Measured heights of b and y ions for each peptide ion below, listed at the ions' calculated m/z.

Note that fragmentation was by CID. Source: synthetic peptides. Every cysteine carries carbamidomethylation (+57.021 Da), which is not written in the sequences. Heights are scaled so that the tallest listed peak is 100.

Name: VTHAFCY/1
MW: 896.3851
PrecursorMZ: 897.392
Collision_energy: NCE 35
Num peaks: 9
338.1823 27 b3
342.1118 3 y2
409.2194 34 b4
489.1802 3 y3
556.2878 73 b5
560.2173 4 y4
697.2762 72 y5
716.3185 100 b6
798.3239 12 y6

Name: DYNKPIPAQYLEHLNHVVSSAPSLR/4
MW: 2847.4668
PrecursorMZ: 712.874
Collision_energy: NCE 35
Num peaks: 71
236.6475 1 y4²⁺
261.1214 1 b4²⁺
272.1661 1 y5²⁺
279.0975 3 b2
288.2030 1 y2
351.5331 1 y10³⁺
359.1981 1 y7²⁺
366.1898 1 b6²⁺
375.2350 2 y3
393.1405 2 b3
408.7323 1 y8²⁺
414.7162 1 b7²⁺
450.2347 1 b8²⁺
458.2665 1 y9²⁺
472.2878 41 y4
514.2640 1 b9²⁺
521.2354 2 b4
526.7960 2 y10²⁺
543.3250 10 y5
553.6373 3 y15³⁺
583.8174 3 y11²⁺
595.7957 4 b10²⁺
607.9917 4 y16³⁺
618.2882 1 b5
630.3569 23 y6
640.3595 8 y12²⁺
645.3234 42 b16³⁺
650.6779 1 y17³⁺
652.3377 8 b11²⁺
674.3569 3 y18³⁺
678.3462 38 b17³⁺
706.7079 1 y19³⁺
716.8590 1 b12²⁺
717.3890 16 y7
731.3723 10 b6
740.3796 24 b19³⁺
744.4026 2 y20³⁺
773.4102 13 y14²⁺
776.7535 11 y21³⁺
785.3884 5 b13²⁺
816.4574 100 y8
819.4518 7 y22³⁺
828.4250 2 b7
829.9523 16 y15²⁺
841.9305 4 b14²⁺
854.4310 1 b23³⁺
857.4661 8 y23³⁺
898.9520 34 b15²⁺
899.4622 34 b8
911.4839 20 y16²⁺
911.8206 20 y24³⁺
915.5258 7 y9
967.4814 88 b16²⁺
975.5132 4 y17²⁺
1011.0318 1 y18²⁺
1017.0156 11 b17²⁺
1027.5208 5 b9
1052.5847 1 y10
1059.5582 13 y19²⁺
1066.5498 4 b18²⁺
1116.1002 1 y20²⁺
1153.5818 1 b20²⁺
1164.6266 2 y21²⁺
1166.6277 2 y11
1189.1003 2 b21²⁺
1190.5841 3 b10
1228.6741 1 y22²⁺
1279.7117 1 y12
1303.6681 1 b11
1416.7706 1 y13
1432.7107 1 b12

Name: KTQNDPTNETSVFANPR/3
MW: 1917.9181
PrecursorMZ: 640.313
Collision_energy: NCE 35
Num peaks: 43
229.1295 1 y4²⁺
230.1499 2 b2
272.1717 13 y2
294.1428 1 b5²⁺
302.6637 1 y5²⁺
342.6692 1 b6²⁺
352.1979 4 y6²⁺
358.2085 1 b3
386.2146 33 y3
393.1931 1 b7²⁺
395.7140 2 y7²⁺
446.2378 5 y8²⁺
457.2518 43 y4
472.2514 1 b4
510.7591 3 y9²⁺
514.7358 11 b9²⁺
565.2596 17 b10²⁺
567.7805 3 y10²⁺
587.2784 7 b5
604.3202 100 y5
608.7756 21 b11²⁺
618.3044 5 y11²⁺
658.3099 36 b12²⁺
666.8307 4 y12²⁺
684.3311 1 b6
703.3886 26 y6
724.3442 7 y13²⁺
731.8441 21 b13²⁺
767.3626 38 b14²⁺
781.3657 1 y14²⁺
785.3788 3 b7
790.4206 21 y7
824.3841 32 b15²⁺
845.3950 1 y15²⁺
872.9105 1 b16²⁺
891.4683 7 y8
899.4218 2 b8
1020.5109 1 y9
1028.4644 4 b9
1129.5120 2 b10
1134.5538 1 y10
1216.5441 2 b11
1315.6124 2 b12

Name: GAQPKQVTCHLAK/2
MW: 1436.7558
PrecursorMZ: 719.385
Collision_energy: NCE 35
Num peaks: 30
218.1499 2 y2
257.1244 2 b3
305.6690 1 b6²⁺
331.2340 4 y3
354.1772 3 b4
355.2032 1 b7²⁺
365.1892 1 y6²⁺
468.2929 5 y4
478.7527 1 y8²⁺
482.2722 3 b5
542.8002 2 y9²⁺
554.2719 27 b10²⁺
591.3266 100 y10²⁺
610.8138 26 b11²⁺
628.3235 8 y5
646.3324 56 b12²⁺
655.3559 21 y11²⁺
690.8745 2 y12²⁺
709.3992 14 b7
729.3712 13 y6
810.4468 4 b8
828.4396 16 y7
956.4982 20 y8
970.4775 6 b9
1084.5931 4 y9
1107.5364 7 b10
1181.6460 34 y10
1220.6205 6 b11
1291.6576 1 b12
1309.7045 1 y11

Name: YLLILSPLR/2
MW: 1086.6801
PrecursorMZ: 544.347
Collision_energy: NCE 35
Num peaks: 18
175.1190 2 y1
277.1547 35 b2
288.2030 2 y2
293.1896 1 y5²⁺
385.2558 24 y3
390.2387 37 b3
406.2737 9 y7²⁺
462.8157 1 y8²⁺
472.2878 78 y4
503.3228 74 b4
585.3719 100 y5
616.4069 59 b5
698.4559 49 y6
703.4389 28 b6
800.4916 1 b7
811.5400 71 y7
913.5757 2 b8
924.6241 1 y8

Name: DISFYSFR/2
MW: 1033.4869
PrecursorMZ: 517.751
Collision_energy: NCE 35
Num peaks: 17
175.1190 1 y1
229.1183 26 b2
286.6450 1 y4²⁺
316.1503 7 b3
322.1874 4 y2
360.1792 1 y5²⁺
403.6952 4 y6²⁺
409.2194 11 y3
460.2372 1 y7²⁺
463.2187 3 b4
572.2827 28 y4
626.2820 6 b5
713.3141 2 b6
719.3511 16 y5
806.3832 100 y6
860.3825 1 b7
919.4672 1 y7

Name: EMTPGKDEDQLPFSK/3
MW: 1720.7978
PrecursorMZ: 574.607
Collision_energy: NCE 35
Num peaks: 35
191.1103 1 y3²⁺
234.1448 1 y2
239.6366 2 y4²⁺
261.0904 2 b2
296.1787 2 y5²⁺
322.6573 1 b6²⁺
360.2080 4 y6²⁺
362.1380 2 b3
380.1707 1 b7²⁺
381.2133 1 y3
417.7214 3 y7²⁺
459.1908 1 b4
478.2660 39 y4
482.2427 7 y8²⁺
516.2123 1 b5
539.7562 4 y9²⁺
566.2348 4 b10²⁺
591.3501 12 y5
603.8037 2 y10²⁺
622.7768 1 b11²⁺
632.3144 5 y11²⁺
644.3073 1 b6
671.3032 1 b12²⁺
680.8408 100 y12²⁺
719.4086 7 y6
731.3646 19 y13²⁺
744.8374 1 b13²⁺
759.3342 1 b7
788.3534 1 b14²⁺
796.8849 1 y14²⁺
834.4356 2 y7
888.3768 1 b8
963.4782 1 y8
1003.4037 1 b9
1078.5051 1 y9

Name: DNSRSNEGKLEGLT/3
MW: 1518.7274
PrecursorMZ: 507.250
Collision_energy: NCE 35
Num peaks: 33
230.0771 3 b2
233.1496 1 y2
237.1088 1 b4²⁺
280.6248 1 b5²⁺
290.1711 1 y3
317.1092 1 b3
337.6463 1 b6²⁺
359.2107 1 y7²⁺
402.1675 7 b7²⁺
419.2137 1 y4
430.6783 1 b8²⁺
473.2103 2 b4
480.7535 7 y9²⁺
524.2695 1 y10²⁺
532.2977 1 y5
551.2678 2 b10²⁺
560.2423 1 b5
602.3200 2 y11²⁺
615.7891 9 b11²⁺
644.2998 10 b12²⁺
645.8361 8 y12²⁺
660.3926 1 y6
674.2852 3 b6
700.8419 100 b13²⁺
717.4141 5 y7
803.3278 7 b7
846.4567 1 y8
860.3493 2 b8
960.4996 1 y9
988.4443 1 b9
1047.5317 1 y10
1101.5283 1 b10
1230.5709 1 b11

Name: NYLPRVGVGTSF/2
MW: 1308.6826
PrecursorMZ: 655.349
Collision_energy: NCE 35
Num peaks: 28
253.1183 4 y2
278.1135 17 b2
354.1660 1 y3
391.1976 50 b3
411.1874 2 y4
411.7271 1 y8²⁺
450.2585 1 b8²⁺
460.2534 3 y9²⁺
478.7693 1 b9²⁺
488.2504 1 b4
510.2558 2 y5
516.7955 18 y10²⁺
529.2931 2 b10²⁺
567.2773 5 y6
572.8091 7 b11²⁺
598.3271 2 y11²⁺
644.3515 2 b5
666.3457 1 y7
743.4199 6 b6
800.4413 2 b7
822.4468 1 y8
899.5098 9 b8
919.4996 100 y9
956.5312 2 b9
1032.5836 20 y10
1057.5789 5 b10
1144.6110 1 b11
1195.6470 1 y11

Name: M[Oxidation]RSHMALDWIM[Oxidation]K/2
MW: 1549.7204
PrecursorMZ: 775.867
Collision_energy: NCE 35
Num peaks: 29
294.1482 19 y2
304.1438 4 b2
365.6598 1 b6²⁺
391.1758 5 b3
407.2323 9 y3
411.2149 6 y6²⁺
422.2018 5 b7²⁺
446.7335 6 y7²⁺
479.7153 6 b8²⁺
512.2537 6 y8²⁺
528.2347 14 b4
572.7549 18 b9²⁺
593.3116 80 y4
629.2970 59 b10²⁺
659.2752 13 b5
702.8147 37 b11²⁺
708.3385 18 y5
730.3123 37 b6
821.4226 8 y6
843.3964 13 b7
892.4597 8 y7
958.4233 100 b8
1023.5002 4 y8
1144.5027 8 b9
1160.5591 6 y9
1247.5912 5 y10
1257.5867 19 b10
1403.6923 4 y11
1404.6221 2 b11

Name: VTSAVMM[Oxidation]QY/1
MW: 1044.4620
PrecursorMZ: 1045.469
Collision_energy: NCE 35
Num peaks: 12
310.1397 5 y2
359.1925 2 b4
457.1751 39 y3
458.2609 5 b5
588.2156 64 y4
589.3014 16 b6
687.2841 21 y5
736.3368 39 b7
758.3212 17 y6
845.3532 43 y7
864.3954 100 b8
946.4009 3 y8

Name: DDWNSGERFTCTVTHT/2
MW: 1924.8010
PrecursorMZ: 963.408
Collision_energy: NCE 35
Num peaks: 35
358.1721 8 y3
417.1405 1 b3
457.2405 2 y4
483.7211 1 y8²⁺
531.1834 1 b4
554.2281 1 b9²⁺
558.2882 2 y5
561.7717 1 y9²⁺
618.2155 3 b5
626.2930 1 y10²⁺
684.7673 1 b11²⁺
698.3197 4 y12²⁺
718.3188 5 y6
735.2911 3 b12²⁺
755.3412 4 y13²⁺
784.8254 1 b13²⁺
804.2795 3 b7
819.3665 5 y7
835.3492 7 b14²⁺
848.3808 100 y14²⁺
903.8787 43 b15²⁺
905.8943 46 y15²⁺
966.4349 1 y8
1107.4490 5 b9
1122.5360 9 y9
1208.4967 9 b10
1251.5786 2 y10
1308.6001 3 y11
1368.5273 4 b11
1395.6321 3 y12
1469.5751 6 b12
1509.6750 1 y13
1568.6434 38 b13
1669.6912 37 b14
1695.7544 1 y14

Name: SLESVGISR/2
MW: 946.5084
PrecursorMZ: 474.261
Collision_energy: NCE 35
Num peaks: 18
175.1190 3 y1
201.1234 35 b2
262.1510 27 y2
309.6821 1 y6²⁺
330.1660 15 b3
374.2034 9 y7²⁺
375.2350 12 y3
417.1980 10 b4
430.7455 2 y8²⁺
432.2565 100 y4
516.2664 28 b5
531.3250 14 y5
573.2878 6 b6
618.3569 41 y6
686.3719 11 b7
747.3995 85 y7
773.4039 3 b8
860.4836 1 y8

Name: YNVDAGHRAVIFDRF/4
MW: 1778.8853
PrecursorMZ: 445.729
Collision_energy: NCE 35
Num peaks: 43
166.0863 7 y1
219.1108 1 y3²⁺
278.1135 14 b2
292.6450 7 y4²⁺
305.1473 1 b8³⁺
322.1874 4 y2
328.8264 2 b9³⁺
341.8627 1 y8³⁺
349.1870 6 y5²⁺
361.8492 9 b10³⁺
377.1819 2 b3
379.1668 6 b7²⁺
387.5490 6 y9³⁺
398.7213 1 y6²⁺
399.5439 15 b11³⁺
406.5561 4 y10³⁺
430.2352 63 y11³⁺
437.2143 27 y3
448.5667 1 b12³⁺
457.2174 1 b8²⁺
468.5775 21 y12³⁺
492.2089 8 b4
492.7359 8 b9²⁺
501.6003 2 y13³⁺
512.2903 3 y8²⁺
538.9427 1 b14³⁺
539.6146 100 y14³⁺
542.2701 26 b10²⁺
563.2460 7 b5
580.8198 5 y9²⁺
584.2827 33 y4
598.8122 9 b11²⁺
609.3306 7 y10²⁺
620.2675 1 b6
644.8491 7 y11²⁺
672.3464 3 b12²⁺
697.3668 6 y5
702.3625 12 y12²⁺
751.8968 1 y13²⁺
757.3264 2 b7
796.4352 1 y6
867.4723 1 y7
1083.5330 1 b10